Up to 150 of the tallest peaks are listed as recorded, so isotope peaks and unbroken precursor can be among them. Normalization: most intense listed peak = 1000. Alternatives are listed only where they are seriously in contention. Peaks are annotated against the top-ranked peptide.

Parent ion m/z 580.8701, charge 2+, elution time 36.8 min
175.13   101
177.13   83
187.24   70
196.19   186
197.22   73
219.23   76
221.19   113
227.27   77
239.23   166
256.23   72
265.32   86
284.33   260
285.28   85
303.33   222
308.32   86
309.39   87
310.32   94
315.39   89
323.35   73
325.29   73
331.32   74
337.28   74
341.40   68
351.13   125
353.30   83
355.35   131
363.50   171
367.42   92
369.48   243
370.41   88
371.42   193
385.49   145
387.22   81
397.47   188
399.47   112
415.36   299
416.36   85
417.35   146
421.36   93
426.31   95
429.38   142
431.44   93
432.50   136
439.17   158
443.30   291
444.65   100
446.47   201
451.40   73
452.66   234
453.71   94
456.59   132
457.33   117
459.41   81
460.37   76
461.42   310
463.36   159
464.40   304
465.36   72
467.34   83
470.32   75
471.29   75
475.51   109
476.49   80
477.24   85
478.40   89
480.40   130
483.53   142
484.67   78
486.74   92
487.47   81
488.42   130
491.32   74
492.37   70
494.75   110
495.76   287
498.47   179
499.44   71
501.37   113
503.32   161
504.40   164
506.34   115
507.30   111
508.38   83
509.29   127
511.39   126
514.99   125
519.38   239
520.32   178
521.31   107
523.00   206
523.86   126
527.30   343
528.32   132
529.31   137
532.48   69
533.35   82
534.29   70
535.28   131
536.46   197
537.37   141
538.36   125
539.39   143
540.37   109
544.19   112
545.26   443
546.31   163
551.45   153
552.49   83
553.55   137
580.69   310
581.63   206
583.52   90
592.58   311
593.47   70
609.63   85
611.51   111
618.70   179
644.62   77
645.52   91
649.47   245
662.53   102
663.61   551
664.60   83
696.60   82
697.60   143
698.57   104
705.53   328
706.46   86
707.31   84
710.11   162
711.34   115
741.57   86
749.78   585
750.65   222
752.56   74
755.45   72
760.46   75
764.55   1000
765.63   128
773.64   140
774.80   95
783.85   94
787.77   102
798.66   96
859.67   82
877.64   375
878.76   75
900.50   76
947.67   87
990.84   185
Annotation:
- y4, 464.40
- y5 +Q, 592.58
- y6 +A, 663.61
- y7 +T, 764.55
- y8 +I, 877.64
- b3 +VAI, 284.33
- b4 +I, 397.47
- b5 +T, 498.47
- b7 +AQ, 697.60
- b8 +T, 798.66
- y6-H2O++, 323.35
- b5-H2O, 480.40
- b6-H2O, 551.45
- a3, 256.23
- y4 isotope, 465.36
- b5 isotope, 499.44
- y5 isotope, 593.47
- y6 isotope, 664.60
- y7 isotope, 765.63
- y8 isotope, 878.76
Plausible peptides:
1) VAIITAQTPLK[+6.0201] (0.99)
PTMs: a heavy SILAC label on K11
Formula: C47[13C]6H95N13O15
From protein: General amino-acid permease GAP1 (GAP1, P19145)
Species: Saccharomyces cerevisiae
Measured neutral mass: 1159.726 Da

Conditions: In terms of species, the sample is from Saccharomyces cerevisiae. Sample conditions: material: cells; medium: synthetic complete medium (SILAC light/heavy); time: early logarithmic phase. The enzyme used for digestion was trypsin. Instrument = LTQ Orbitrap Velos; fragmentation = CID. Expect fragment mass errors of up to 0.5 m/z.